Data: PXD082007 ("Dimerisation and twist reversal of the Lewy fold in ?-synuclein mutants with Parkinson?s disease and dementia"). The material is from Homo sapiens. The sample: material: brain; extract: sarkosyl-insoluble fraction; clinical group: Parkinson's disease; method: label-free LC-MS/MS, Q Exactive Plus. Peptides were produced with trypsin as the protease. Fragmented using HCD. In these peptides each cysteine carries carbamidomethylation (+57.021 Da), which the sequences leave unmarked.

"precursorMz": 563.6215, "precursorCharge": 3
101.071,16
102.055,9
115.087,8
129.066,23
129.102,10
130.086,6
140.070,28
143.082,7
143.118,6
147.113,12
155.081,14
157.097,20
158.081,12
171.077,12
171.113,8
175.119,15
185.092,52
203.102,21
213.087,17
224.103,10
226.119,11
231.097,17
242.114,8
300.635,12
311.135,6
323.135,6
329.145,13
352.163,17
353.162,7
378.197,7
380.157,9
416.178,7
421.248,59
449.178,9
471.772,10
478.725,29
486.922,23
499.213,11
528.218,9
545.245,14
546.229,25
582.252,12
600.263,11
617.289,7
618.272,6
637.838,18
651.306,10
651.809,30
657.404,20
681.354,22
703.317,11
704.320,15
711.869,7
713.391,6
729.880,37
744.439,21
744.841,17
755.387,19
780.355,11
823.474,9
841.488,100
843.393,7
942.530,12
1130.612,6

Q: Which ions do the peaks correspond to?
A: a_1 at 102.06, y_1-H2O at 129.10, y_1-NH3 at 130.09, y_1 at 147.11, a_2 at 203.10, b_2-H2O at 213.09, internal PSG-H2O at 224.10, b_2 at 231.10, internal PSG at 242.11, internal PSGS at 329.15, internal PSGSS at 416.18, y_8²⁺ at 421.25, y_9²⁺ at 471.77, y_15³⁺ at 486.92, y_13²⁺ at 637.84, y_6 at 657.40, y_14²⁺ at 681.35, y_15²⁺ at 729.88, y_7 at 744.44, y_8-H2O at 823.47, y_8 at 841.49, y_9 at 942.53, y_11 at 1130.61

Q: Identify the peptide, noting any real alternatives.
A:
  ETPSGSSTTPSSGRPLK (prob. 99%)